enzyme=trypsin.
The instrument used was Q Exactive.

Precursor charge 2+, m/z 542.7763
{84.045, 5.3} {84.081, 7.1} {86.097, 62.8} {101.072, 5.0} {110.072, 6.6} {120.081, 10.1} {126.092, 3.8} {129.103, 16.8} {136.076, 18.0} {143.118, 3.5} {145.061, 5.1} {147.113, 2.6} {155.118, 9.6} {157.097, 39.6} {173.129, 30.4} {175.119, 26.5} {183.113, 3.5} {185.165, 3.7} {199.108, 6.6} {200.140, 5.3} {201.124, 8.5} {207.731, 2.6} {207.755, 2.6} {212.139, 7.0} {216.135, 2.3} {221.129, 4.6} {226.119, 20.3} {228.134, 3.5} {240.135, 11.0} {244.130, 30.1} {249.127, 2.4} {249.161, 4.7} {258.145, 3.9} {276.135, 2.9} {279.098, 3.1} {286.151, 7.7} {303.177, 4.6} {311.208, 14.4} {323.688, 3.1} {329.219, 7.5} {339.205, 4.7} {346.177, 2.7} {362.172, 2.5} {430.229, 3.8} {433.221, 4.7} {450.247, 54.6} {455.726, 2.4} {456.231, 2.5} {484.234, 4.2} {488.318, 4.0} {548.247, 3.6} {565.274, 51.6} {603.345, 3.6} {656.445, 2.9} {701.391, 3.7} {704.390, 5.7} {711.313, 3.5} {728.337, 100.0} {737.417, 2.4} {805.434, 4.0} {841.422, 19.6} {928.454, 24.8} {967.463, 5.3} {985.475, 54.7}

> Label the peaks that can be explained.
immonium Q-NH3 84.045, immonium L/I 86.097, immonium Q 101.072, immonium F 120.081, a2 129.103, immonium Y 136.076, internal GS 145.061, b2 157.097, internal SL-CO 173.129, y1 175.119, internal SL-H2O 183.113, internal SL 201.124, a3 216.135, b3-H2O 226.119, internal GSL-H2O 240.135, b3 244.130, internal GSL 258.145, internal FQ 276.135, internal YD 279.098, y2-NH3 286.151, y2 303.177, b4-H2O 339.205, y3-NH3 433.221, y3 450.247, y7-H2O++ 455.726, y7-H2O++ isotope 456.231, y8-H2O++ 484.234, y4-NH3 548.247, y4 565.274, y5-NH3 711.313, y5 728.337, y6 841.422, y7 928.454, y8-H2O 967.463, y8 985.475

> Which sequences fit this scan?
VGSLYDFQR
P(correct): 99%

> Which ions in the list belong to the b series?
b2 and b3.